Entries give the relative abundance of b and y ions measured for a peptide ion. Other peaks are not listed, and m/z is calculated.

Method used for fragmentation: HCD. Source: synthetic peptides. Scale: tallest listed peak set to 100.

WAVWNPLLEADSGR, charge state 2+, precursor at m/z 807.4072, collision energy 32
175.119; 2% [y1]
232.140; 1% [y2]
258.124; 56% [b2]
319.172; 16% [y3]
357.192; 20% [b3]
434.199; 3% [y4]
479.254; 7% [y9^2]
505.237; 9% [y5]
536.275; 1% [y10^2]
543.271; 5% [b4]
629.315; 1% [y11^2]
634.279; 12% [y6]
657.314; 6% [b5]
747.363; 13% [y7]
860.447; 8% [y8]
957.500; 100% [y9]
1071.543; 40% [y10]
1257.622; 41% [y11]
1356.691; 12% [y12]
1427.728; 5% [y13]

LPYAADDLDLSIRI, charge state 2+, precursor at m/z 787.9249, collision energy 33
211.144; 51% [b2]
288.203; 8% [y2]
374.207; 20% [b3]
401.287; 5% [y3]
445.245; 23% [b4]
488.319; 23% [y4]
516.282; 7% [b5]
601.403; 45% [y5]
631.309; 4% [b6]
682.856; 3% [y12^2]
716.430; 27% [y6]
722.378; 5% [b13^2]
731.383; 78% [y13^2]
746.336; 7% [b7]
829.514; 33% [y7]
944.541; 40% [y8]
974.447; 4% [b9]
1059.568; 55% [y9]
1130.605; 87% [y10]
1201.642; 100% [y11]
1364.706; 70% [y12]
1461.758; 10% [y13]

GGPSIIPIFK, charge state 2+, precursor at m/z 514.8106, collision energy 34
115.050; 3% [b2]
147.113; 16% [y1]
212.103; 7% [b3]
294.181; 36% [y2]
299.135; 7% [b4]
407.265; 4% [y3]
412.219; 5% [b5]
457.789; 76% [y8^2]
486.300; 5% [y9^2]
504.318; 100% [y4]
525.303; 3% [b6]
617.402; 49% [y5]
730.486; 30% [y6]
817.518; 54% [y7]
914.571; 8% [y8]

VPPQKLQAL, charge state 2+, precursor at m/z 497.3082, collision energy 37
132.102; 27% [y1]
197.128; 42% [b2]
203.139; 24% [y2]
331.198; 5% [y3]
399.248; 69% [y7^2]
444.282; 5% [y4]
447.774; 93% [y8^2]
572.377; 36% [y5]
700.435; 17% [y6]
797.488; 100% [y7]
894.541; 12% [y8]

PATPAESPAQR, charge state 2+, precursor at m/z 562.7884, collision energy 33
169.097; 54% [b2]
175.119; 6% [y1]
270.145; 45% [b3]
428.220; 36% [y8^2]
471.267; 6% [y4]
478.743; 23% [y9^2]
558.299; 20% [y5]
687.342; 20% [y6]
758.379; 17% [y7]
855.432; 100% [y8]
956.480; 18% [y9]
1027.517; 9% [y10]

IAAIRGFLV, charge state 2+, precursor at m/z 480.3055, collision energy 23
118.086; 20% [y1]
185.128; 42% [b2]
231.170; 11% [y2]
256.166; 8% [b3]
365.224; 8% [b7^2]
369.250; 1% [b4]
388.245; 2% [y7^2]
421.766; 12% [b8^2]
423.763; 2% [y8^2]
435.260; 1% [y4]
525.351; 5% [b5]
582.372; 1% [b6]
591.361; 8% [y5]
704.445; 14% [y6]
729.441; 39% [b7]
775.482; 100% [y7]
842.525; 37% [b8]
846.520; 53% [y8]

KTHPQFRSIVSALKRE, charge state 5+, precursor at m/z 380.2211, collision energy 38
148.060; 4% [y1]
184.108; 3% [b3^2]
232.634; 3% [b4^2]
273.174; 11% [y4^2]
304.162; 37% [y2]
308.692; 4% [y5^2]
328.179; 1% [b8^3]
352.208; 12% [y6^2]
367.209; 5% [b3]
401.743; 2% [y7^2]
432.257; 100% [y3]
448.248; 2% [b7^2]
545.341; 46% [y4]
548.307; 4% [b9^2]
579.851; 2% [y10^2]
616.378; 15% [y5]
653.385; 19% [y11^2]
703.410; 62% [y6]
717.415; 17% [y12^2]
802.478; 12% [y7]
1002.594; 5% [y9]

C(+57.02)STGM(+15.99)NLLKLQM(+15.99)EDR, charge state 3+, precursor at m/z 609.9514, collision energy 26
175.119; 8% [y1]
248.070; 25% [b2]
290.146; 6% [y2]
349.118; 8% [b3]
404.187; 4% [y6^2]
419.188; 2% [y3]
468.234; 17% [y7^2]
524.776; 17% [y8^2]
553.174; 2% [b5]
566.224; 10% [y4]
567.786; 2% [b10^2]
581.318; 8% [y9^2]
638.340; 21% [y10^2]
667.217; 4% [b6]
694.282; 13% [y5]
711.858; 12% [y11^2]
740.368; 51% [y12^2]
780.302; 3% [b7]
790.892; 100% [y13^2]
807.367; 16% [y6]
834.408; 36% [y14^2]
893.386; 2% [b8]
935.461; 9% [y7]
1048.546; 5% [y8]

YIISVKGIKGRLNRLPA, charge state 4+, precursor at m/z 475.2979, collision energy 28
187.108; 2% [y2]
277.155; 11% [b2]
398.919; 1% [y11^3]
441.617; 2% [y12^3]
448.775; 1% [y8^2]
456.293; 1% [y4]
474.640; 4% [y13^3]
503.651; 24% [y14^3]
512.822; 1% [y9^2]
541.346; 100% [y15^3]
579.040; 16% [y16^3]
597.875; 10% [y11^2]
603.712; 5% [b16^3]
661.923; 6% [y12^2]
711.457; 3% [y13^2]
754.973; 5% [y14^2]

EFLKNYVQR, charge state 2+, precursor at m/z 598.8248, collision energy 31
175.119; 15% [y1]
277.118; 38% [b2]
303.178; 9% [y2]
390.202; 4% [b3]
402.246; 13% [y3]
404.227; 23% [y6^2]
460.769; 21% [y7^2]
534.303; 14% [y8^2]
565.309; 31% [y4]
632.340; 2% [b5]
679.352; 100% [y5]
795.404; 1% [b6]
807.447; 59% [y6]
894.472; 1% [b7]
920.531; 30% [y7]
1022.531; 1% [b8]
1067.600; 1% [y8]

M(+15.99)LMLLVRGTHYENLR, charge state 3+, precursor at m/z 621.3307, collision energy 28
175.119; 7% [y1]
261.127; 7% [b2]
392.167; 19% [b3]
402.246; 3% [y3]
416.209; 11% [y6^2]
495.244; 2% [y8^2]
505.251; 6% [b4]
531.289; 10% [y4]
573.294; 13% [y9^2]
584.820; 8% [b10^2]
618.335; 2% [b5]
622.828; 35% [y10^2]
666.352; 3% [b11^2]
679.370; 56% [y11^2]
694.352; 22% [y5]
730.873; 2% [b12^2]
735.912; 100% [y12^2]
787.895; 2% [b13^2]
801.433; 25% [y13^2]
831.411; 5% [y6]
844.437; 1% [b14^2]
857.975; 5% [y14^2]
989.480; 4% [y8]
1031.574; 6% [b9]

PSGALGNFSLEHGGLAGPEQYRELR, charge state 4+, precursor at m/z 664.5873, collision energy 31
175.119; 13% [y1]
185.092; 34% [b2]
242.114; 22% [b3]
288.203; 42% [y2]
313.151; 45% [b4]
417.246; 2% [y3]
426.235; 14% [b5]
432.738; 8% [y6^2]
528.274; 32% [y14^3]
545.786; 3% [y8^2]
571.289; 4% [y15^3]
574.296; 12% [y9^2]
597.299; 9% [b7]
605.796; 5% [b12^2]
608.983; 4% [y16^3]
609.815; 17% [y10^2]
637.994; 15% [y17^3]
662.818; 4% [b14^2]
666.357; 8% [y11^2]
687.017; 22% [y18^3]
694.868; 24% [y12^2]
719.360; 9% [b15^2]
723.378; 100% [y13^2]
725.031; 16% [y19^3]
744.038; 94% [y20^3]
744.367; 100% [b8]
781.733; 55% [y21^3]
783.389; 6% [b17^2]
790.049; 3% [b23^3]
791.908; 81% [y14^2]
805.412; 14% [y22^3]
824.419; 32% [y23^3]
831.400; 4% [b9]
853.430; 40% [y24^3]
856.429; 49% [y15^2]
864.469; 2% [y6]
912.971; 28% [y16^2]
944.484; 3% [b10]
956.487; 65% [y17^2]
1030.021; 27% [y18^2]
1073.526; 6% [b11]
1087.043; 15% [y19^2]
1115.554; 52% [y20^2]
1172.096; 5% [y21^2]

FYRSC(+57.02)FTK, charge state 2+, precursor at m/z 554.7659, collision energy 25
147.113; 2% [y1]
248.160; 1% [y2]
311.139; 1% [b2]
357.655; 1% [b5^2]
395.229; 1% [y3]
399.700; 1% [y6^2]
431.189; 1% [b6^2]
467.240; 1% [b3]
481.232; 1% [y7^2]
481.713; 1% [b7^2]
555.260; 100% [y4]
642.292; 1% [y5]
714.303; 1% [b5]
798.393; 1% [y6]
861.371; 2% [b6]
961.456; 1% [y7]
962.419; 3% [b7]

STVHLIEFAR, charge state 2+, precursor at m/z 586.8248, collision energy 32
175.119; 47% [y1]
189.087; 21% [b2]
393.224; 13% [y3]
425.214; 31% [b4]
443.251; 86% [y7^2]
492.785; 15% [y8^2]
522.267; 23% [y4]
538.298; 21% [b5]
635.351; 90% [y5]
651.382; 9% [b6]
748.435; 100% [y6]
885.494; 50% [y7]
984.562; 12% [y8]